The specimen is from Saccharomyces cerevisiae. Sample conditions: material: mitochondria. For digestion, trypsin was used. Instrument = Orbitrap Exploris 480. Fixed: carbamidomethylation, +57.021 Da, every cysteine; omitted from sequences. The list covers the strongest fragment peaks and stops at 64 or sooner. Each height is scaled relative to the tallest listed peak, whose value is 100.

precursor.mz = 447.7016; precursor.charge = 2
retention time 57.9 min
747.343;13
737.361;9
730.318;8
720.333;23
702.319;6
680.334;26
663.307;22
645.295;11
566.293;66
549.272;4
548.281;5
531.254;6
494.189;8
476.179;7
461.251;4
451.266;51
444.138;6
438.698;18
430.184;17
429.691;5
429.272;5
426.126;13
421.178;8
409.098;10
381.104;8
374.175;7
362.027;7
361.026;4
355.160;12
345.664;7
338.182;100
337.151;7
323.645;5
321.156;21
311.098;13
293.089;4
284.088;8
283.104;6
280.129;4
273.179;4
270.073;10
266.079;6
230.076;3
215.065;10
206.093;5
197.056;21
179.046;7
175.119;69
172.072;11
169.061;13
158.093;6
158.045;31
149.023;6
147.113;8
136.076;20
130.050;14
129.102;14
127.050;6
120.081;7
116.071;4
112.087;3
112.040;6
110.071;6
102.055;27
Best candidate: (fo)-EGNDLYR [90%]
Modified residues: formylation on the N-terminus
Elemental formula: C37H55N11O15
Monoisotopic mass: 893.3879 Da
Share of listed intensity explained: 67%
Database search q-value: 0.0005
Protein: ATP synthase subunit beta, mitochondrial (ATP2, P00830)
Position in protein: 226-232
Organism: Saccharomyces cerevisiae
Observed mass: 893.389 Da
Marked peaks: 102.055 immonium E, 112.087 immonium R-NH3, 130.050 a1, 136.076 immonium Y, 158.045 b1, 158.093 y1-NH3, 172.072 int. GN, 175.119 y1, 197.056 b2-H2O, 215.065 b2, 230.076 int. ND, 311.098 b3-H2O, 321.156 y2-NH3, 338.182 y2, 426.126 b4-H2O, 438.698 parent-H2O++, 444.138 b4, 451.266 y3, 548.281 y4-H2O, 549.272 y4-NH3, 566.293 y4, 663.307 y5-NH3, 680.334 y5, 720.333 y6-NH3, 737.361 y6